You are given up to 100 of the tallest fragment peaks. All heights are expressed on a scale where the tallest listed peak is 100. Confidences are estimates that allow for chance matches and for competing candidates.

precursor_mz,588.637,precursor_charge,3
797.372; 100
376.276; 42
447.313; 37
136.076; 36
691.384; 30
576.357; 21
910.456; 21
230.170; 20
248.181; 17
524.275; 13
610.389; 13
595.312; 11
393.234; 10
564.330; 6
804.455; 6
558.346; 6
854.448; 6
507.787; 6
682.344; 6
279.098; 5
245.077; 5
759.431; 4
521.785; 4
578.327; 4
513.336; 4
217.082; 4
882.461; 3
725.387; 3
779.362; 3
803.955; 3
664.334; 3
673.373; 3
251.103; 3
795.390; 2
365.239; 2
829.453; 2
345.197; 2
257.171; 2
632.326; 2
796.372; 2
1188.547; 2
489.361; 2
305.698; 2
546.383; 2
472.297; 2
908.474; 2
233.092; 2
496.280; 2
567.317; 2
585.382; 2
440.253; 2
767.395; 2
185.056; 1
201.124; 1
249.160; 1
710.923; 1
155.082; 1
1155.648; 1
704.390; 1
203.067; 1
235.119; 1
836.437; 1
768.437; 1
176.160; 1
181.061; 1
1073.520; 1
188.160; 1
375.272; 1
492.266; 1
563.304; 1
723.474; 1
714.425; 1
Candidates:
1. [TMT6plex]-YMASDLYDEAK[TMT6plex]: 0.99
PTMs: a TMT 6/10/11-plex tag on the N-terminus and a TMT 6/10/11-plex tag on K11
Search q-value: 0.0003
Protein match: MICOS complex subunit (Mic26-27, Q9VEY5)
Residues: 208-218
Observed mass: 1762.889 Da
Peak identities: 376.276 = y1 | 447.313 = y2 | 576.357 = y3 | 691.384 = y4 | 854.448 = y5 | 393.234 = b1 | 524.275 = b2 | 595.312 = b3 | 682.344 = b4 | 797.372 = b5 | 910.456 = b6 | 1073.520 = b7 | 1188.547 = b8 | 558.346 = y3-H2O | 673.373 = y4-H2O | 836.437 = y5-H2O | 664.334 = b4-H2O | 779.362 = b5-H2O | 365.239 = a1 | 496.280 = a2 | 567.317 = a3 | 882.461 = a6 | 185.056 = int(SD-H2O) | 203.067 = int(SD) | 217.082 = int(DE-CO) | 245.077 = int(DE) | 251.103 = int(YD-CO) | 279.098 = int(YD) | 136.076 = immonium Y | 230.170 = intact tag

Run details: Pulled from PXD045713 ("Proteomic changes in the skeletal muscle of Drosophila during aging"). This one is from Drosophila melanogaster. Conditions of this sample: run type: fraction series; strain: w1118; material: thorax (skeletal muscle), male; mixed conditions: age 1 week and 8 weeks; fraction: 13. Digestion protease: trypsin. Recorded with HCD fragmentation (instrument: Orbitrap Fusion).